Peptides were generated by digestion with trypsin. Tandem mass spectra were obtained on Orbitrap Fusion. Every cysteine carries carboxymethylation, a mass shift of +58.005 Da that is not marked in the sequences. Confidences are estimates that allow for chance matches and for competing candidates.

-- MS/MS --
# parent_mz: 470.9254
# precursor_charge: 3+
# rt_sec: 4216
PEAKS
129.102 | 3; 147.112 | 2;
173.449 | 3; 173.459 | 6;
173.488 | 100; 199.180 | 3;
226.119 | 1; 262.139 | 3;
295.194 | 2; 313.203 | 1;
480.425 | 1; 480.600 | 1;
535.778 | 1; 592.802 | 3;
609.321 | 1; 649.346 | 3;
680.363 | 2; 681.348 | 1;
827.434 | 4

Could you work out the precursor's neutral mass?
With 1.00728 as the proton mass, (m/z − 1.00728) × 3 = 1409.754 Da.

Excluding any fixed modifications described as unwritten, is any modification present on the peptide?
Modifications to report: none.

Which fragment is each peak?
{"y1+": 147.11, "y2+": 262.14, "y5+": 609.32, "y6+": 680.36, "y7+": 827.43, "y9++": 535.78, "y10++": 592.80, "y11++": 649.35, "y1-H2O+": 129.10, "a2+": 199.18}

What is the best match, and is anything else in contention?
ILNDKFASFIDK
Certainty: 99%

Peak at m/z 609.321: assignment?
That's y5+ at m/z 609.321, in other words the last 5 residues (SFIDK), charge 1+.

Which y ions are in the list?
y1, y2, y5, y6, y7, y9, y10 and y11.

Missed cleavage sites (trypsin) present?
Missed after K5; count 1.

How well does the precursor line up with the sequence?
Error in ppm: -0.8 (calculated m/z 470.9258).